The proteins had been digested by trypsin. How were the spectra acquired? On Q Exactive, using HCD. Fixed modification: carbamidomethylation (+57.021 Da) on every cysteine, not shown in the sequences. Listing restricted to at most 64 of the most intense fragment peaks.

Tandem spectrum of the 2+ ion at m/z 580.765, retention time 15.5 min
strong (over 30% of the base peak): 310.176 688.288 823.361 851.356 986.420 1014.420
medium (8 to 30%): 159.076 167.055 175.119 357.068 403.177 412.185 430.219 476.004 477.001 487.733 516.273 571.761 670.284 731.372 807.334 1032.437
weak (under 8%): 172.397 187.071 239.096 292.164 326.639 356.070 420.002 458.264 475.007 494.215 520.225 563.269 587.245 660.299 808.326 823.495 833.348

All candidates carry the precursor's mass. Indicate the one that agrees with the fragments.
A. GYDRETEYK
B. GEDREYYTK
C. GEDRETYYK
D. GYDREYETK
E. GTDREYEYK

(C)
b and y ions matched to peaks: 3 for A, 5 for B, 8 for C, 1 for D and 4 for E.

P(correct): 0.99
Peaks accounted for:
310.176 y2
430.219 y6 2+
487.733 y7 2+
187.071 b2
587.245 b5
688.288 b6
851.356 b7
1014.420 b8
292.164 y2-H2O
670.284 b6-H2O
833.348 b7-H2O
159.076 a2
660.299 a6
823.361 a7
986.420 a8
571.761 prec-H2O 2+